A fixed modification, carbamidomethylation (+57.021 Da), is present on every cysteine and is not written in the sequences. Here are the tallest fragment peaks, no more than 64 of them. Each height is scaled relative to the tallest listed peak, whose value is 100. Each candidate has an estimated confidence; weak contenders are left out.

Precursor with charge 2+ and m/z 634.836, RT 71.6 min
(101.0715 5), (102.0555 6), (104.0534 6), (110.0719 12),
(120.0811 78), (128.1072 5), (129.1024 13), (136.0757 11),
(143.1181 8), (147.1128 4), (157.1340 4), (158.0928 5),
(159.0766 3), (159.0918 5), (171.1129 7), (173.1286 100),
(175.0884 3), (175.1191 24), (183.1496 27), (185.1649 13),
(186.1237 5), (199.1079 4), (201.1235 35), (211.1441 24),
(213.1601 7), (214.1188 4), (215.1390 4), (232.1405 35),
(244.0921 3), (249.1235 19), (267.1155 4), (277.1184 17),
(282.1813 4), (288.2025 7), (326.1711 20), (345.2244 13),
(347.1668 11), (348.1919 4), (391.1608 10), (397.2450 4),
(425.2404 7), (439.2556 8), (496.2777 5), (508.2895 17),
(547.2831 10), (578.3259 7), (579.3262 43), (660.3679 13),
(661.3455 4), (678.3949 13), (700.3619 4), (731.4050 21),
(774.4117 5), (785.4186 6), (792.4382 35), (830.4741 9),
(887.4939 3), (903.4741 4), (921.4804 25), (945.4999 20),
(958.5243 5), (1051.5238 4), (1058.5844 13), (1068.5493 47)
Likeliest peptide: SIFENVAYGLR
Assignment confidence: 0.99
Other possibilities: none
PTMs: none | Molecular formula: C58H89N15O17 | Matched intensity: 60% | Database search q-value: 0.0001 | Protein: Phosphate import ATP-binding protein PstB (pstB, Q1D320) | Organism: Myxococcus xanthus | Observed mass: 1267.657 Da | Order not shown by the fragments: S1-I2
Assigned peaks:
mz,ion
173.1286,a(2)
120.0811,imm F
1068.5493,y(9)
579.3262,y(5)
792.4382,y(7)
201.1235,b(2)
921.4804,y(8)
175.1191,y(1)
249.1235,internal-FE-CO
277.1184,internal-FE
508.2895,y(4)
678.3949,y(6)
345.2244,y(3)
136.0757,imm Y
391.1608,internal-FEN
143.1181,internal-VA-CO
171.1129,internal-VA
288.2025,y(2)
102.0555,imm E
186.1237,internal-NV-CO
158.0928,y(1)-NH3
903.4741,y(8)-H2O
348.1919,b(3)
214.1188,internal-NV
1051.5238,y(9)-NH3
244.0921,internal-EN
Another precursor seems to contribute: LPLDVALTVDGR, 2+, precursor 634.87. Ions: b(2) 211.1441, y(2) 232.1405, y(3) 347.1668, b(4) 439.2556, y(5) 547.2831, y(6) 660.3679, y(7) 731.4050, y(8) 830.4741, y(9) 945.4999, y(10) 1058.5844

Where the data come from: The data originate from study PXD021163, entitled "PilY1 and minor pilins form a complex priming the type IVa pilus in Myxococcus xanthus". Sample from Myxococcus xanthus DK 1622. Sample conditions: strain: DK1622 derivative. The protease here was trypsin. Data were collected on Q Exactive.